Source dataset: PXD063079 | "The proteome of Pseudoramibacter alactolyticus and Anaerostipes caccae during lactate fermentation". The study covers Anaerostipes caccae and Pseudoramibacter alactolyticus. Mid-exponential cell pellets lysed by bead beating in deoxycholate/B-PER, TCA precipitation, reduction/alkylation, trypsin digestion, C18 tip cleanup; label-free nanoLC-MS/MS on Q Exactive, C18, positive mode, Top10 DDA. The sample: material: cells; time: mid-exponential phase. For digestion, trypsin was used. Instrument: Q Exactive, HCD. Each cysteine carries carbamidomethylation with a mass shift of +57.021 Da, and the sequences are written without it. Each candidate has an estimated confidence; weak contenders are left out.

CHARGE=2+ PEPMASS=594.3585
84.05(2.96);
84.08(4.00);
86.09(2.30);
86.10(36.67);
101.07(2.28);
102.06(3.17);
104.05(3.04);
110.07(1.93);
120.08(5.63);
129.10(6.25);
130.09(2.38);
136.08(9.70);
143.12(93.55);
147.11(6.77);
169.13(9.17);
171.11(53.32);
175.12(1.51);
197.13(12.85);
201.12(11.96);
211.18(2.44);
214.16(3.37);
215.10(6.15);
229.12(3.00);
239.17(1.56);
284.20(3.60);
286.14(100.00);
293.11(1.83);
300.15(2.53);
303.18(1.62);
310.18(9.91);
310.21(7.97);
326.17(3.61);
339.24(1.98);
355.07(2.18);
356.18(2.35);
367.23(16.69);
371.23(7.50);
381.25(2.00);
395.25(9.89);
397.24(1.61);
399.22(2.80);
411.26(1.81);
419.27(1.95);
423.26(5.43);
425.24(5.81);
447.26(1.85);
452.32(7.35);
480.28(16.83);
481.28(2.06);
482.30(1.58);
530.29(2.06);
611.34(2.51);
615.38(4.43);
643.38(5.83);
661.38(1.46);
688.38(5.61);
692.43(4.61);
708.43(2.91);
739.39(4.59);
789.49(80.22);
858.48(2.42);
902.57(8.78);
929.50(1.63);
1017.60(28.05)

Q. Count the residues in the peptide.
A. It has 11 residues.

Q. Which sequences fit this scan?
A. AVDLPVIGLYK
ID confidence: 99%

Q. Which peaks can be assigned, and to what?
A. 147.11 is y1 +K; 310.18 is y2 +Y; 423.26 is y3 +L; 480.28 is y4 +G; 692.43 is y6 +VI; 789.49 is y7 +P; 395.25 is y7++; 902.57 is y8 +L; 1017.60 is y9 +D; 171.11 is b2 +AV; 286.14 is b3 +D; 399.22 is b4 +L; 708.43 is b7 +PVI; 129.10 is y1-H2O; 130.09 is y1-NH3; 143.12 is a2; 371.23 is a4; 169.13 is internal-PV-CO; 197.13 is internal-PV; 201.12 is internal-DL-CO; 215.10 is internal-VD; 229.12 is internal-DL; 284.20 is internal-IGL; 310.21 is internal-LPV; 326.17 is internal-DLP; 367.23 is internal-PVIG; 425.24 is internal-VDLP; 447.26 is internal-IGLY; 643.38 is internal-PVIGLY; 84.08 is imm. K-NH3; 86.10 is imm. L/I; 136.08 is imm. Y

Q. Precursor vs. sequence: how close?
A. The error is +5.3 ppm, given a calculated m/z of 594.3554.

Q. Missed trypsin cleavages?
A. Zero missed sites.